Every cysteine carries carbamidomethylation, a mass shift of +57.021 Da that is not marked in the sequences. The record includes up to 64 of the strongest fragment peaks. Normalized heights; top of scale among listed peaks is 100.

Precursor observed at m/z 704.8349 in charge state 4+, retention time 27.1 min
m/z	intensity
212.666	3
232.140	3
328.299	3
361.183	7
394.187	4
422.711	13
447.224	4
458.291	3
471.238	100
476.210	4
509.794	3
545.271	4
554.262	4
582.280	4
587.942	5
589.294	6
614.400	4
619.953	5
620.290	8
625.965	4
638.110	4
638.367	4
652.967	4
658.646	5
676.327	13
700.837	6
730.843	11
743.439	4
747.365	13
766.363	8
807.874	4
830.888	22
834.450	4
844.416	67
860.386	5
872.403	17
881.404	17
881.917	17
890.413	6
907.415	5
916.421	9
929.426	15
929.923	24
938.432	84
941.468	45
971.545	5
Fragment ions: no assignments
Candidate sequences: none found

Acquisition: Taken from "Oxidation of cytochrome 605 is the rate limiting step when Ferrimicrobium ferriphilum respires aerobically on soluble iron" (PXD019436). The sample analysed here came from Ferrimicrobium acidiphilum DSM 19497. Conditions of this sample: strain: DSM 19497; material: cells. The digest was prepared with trypsin. Fragmentation was carried out by HCD, with Orbitrap Fusion as the instrument.